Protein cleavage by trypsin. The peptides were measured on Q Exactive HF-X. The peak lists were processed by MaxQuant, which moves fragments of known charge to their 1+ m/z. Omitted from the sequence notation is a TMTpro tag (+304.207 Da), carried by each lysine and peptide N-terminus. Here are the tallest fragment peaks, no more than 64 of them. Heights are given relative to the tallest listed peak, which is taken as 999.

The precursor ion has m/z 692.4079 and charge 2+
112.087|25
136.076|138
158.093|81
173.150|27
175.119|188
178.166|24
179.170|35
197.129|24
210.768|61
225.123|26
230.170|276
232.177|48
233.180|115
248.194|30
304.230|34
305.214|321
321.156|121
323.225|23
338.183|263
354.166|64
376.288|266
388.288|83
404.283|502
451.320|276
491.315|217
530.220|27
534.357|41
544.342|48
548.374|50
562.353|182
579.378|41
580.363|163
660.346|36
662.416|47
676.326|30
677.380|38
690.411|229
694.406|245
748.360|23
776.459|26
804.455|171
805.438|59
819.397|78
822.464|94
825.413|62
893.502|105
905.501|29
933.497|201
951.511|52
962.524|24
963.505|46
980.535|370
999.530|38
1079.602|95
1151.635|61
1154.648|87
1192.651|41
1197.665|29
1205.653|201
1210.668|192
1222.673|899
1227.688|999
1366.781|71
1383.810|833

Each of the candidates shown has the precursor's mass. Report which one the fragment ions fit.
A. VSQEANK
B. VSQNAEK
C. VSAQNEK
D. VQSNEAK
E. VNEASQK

C (VSAQNEK).

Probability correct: 0.99
Explained peaks:
451.320,y1
580.363,y2
694.406,y3
822.464,y4
893.502,y5
980.535,y6
404.283,b1
491.315,b2
562.353,b3
690.411,b4
804.455,b5
933.497,b6
677.380,y3-NH3
805.438,y4-NH3
962.524,y6-H2O
963.505,y6-NH3
544.342,b3-H2O
376.288,a1
534.357,a3
662.416,a4
776.459,a5
905.501,a6
1383.810,prec
305.214,cleaved tag